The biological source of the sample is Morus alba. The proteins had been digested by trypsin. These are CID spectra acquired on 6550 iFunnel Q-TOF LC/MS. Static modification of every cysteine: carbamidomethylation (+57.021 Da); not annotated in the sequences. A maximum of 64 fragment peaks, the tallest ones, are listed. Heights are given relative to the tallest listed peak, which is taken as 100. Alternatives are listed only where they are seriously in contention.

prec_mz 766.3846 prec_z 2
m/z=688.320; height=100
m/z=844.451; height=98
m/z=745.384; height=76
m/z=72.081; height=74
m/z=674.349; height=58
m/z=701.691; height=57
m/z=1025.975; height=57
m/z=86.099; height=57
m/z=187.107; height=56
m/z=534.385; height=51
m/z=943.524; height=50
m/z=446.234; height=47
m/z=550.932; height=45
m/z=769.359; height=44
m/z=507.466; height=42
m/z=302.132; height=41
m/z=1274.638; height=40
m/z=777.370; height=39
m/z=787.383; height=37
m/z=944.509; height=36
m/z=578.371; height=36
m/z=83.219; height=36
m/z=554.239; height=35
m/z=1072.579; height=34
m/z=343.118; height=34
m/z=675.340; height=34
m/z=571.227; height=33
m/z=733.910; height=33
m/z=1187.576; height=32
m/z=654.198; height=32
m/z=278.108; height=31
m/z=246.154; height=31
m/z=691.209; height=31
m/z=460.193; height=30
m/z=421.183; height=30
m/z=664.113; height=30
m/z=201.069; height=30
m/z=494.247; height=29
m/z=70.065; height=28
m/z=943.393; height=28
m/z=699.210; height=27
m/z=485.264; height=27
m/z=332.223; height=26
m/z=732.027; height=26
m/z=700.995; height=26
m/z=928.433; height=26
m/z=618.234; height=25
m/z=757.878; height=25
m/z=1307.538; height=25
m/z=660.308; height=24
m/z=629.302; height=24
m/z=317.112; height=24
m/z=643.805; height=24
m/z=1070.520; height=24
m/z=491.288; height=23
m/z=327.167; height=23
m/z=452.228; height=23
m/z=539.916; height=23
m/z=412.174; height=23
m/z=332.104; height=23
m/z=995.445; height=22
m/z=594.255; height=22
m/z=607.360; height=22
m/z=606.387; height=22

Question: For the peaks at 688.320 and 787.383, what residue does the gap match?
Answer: The peaks are 99.063 apart, matching valine (V) with residue mass 99.068.

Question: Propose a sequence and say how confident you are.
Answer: SAVSDEVVAEVEAAR
Assignment confidence: confident, 98%
Alternative assignments: n/a

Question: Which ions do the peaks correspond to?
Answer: 246.154 = y2, 446.234 = y4, 674.349 = y6, 745.384 = y7, 844.451 = y8, 943.524 = y9, 1072.579 = y10, 1187.576 = y11, 1274.638 = y12, 688.320 = b7, 787.383 = b8, 629.302 = y12-NH3^2, 327.167 = b4-H2O, 571.227 = b6-H2O, 769.359 = b8-H2O, 757.878 = parent-NH3^2, 72.081 = imm(V)

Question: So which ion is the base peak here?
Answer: mz=688.320; ion=b7; description=the first 7 residues (SAVSDEV), charge 1+

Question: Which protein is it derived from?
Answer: Interactor of constitutive active ROPs 3 (L484_014428, W9RVZ4, Morus notabilis), residues 480 to 494.

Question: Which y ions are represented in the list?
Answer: y2, y4, y6, y7, y8, y9, y10, y11 and y12.

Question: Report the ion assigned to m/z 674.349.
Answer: What appears at m/z 674.349 is y6, namely the last 6 residues (EVEAAR), charge 1+.